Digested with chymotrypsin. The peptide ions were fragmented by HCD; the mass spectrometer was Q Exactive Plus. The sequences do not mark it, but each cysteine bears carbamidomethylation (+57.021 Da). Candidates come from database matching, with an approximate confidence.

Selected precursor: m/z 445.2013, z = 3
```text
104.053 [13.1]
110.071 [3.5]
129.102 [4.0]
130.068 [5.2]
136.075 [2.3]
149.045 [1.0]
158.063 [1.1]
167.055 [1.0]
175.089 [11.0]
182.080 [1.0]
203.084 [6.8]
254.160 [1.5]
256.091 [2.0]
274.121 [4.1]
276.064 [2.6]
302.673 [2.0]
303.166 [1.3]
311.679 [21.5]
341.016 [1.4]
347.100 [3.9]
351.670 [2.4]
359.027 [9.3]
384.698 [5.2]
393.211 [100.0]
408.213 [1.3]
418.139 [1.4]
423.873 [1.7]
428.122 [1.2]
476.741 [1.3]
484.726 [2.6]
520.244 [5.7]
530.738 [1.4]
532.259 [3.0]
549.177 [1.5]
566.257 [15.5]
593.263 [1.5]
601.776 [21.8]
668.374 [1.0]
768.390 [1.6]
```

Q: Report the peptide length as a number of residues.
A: The peptide has 11 residues.

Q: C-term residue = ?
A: Residue: tyrosine (Y).

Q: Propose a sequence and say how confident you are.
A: MAACDPRHGRY 0.99

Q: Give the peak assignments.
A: {"y6^2+": 393.211, "y10^2+": 601.776, "y9^2+": 566.257, "immonium M": 104.053, "a2": 175.089, "b2": 203.084, "y6-17^2+": 384.698, "b3": 274.121, "internal-ACD": 347.100, "immonium H": 110.071, "y4": 532.259, "internal-CD": 276.064, "immonium Y": 136.075, "y6-17": 768.390, "y10-17^2+": 593.263, "internal-PR": 254.160, "b5": 549.177, "y8^2+": 530.738, "internal-AACD": 418.139, "y1": 182.080}

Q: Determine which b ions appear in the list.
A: b2, b3 and b5.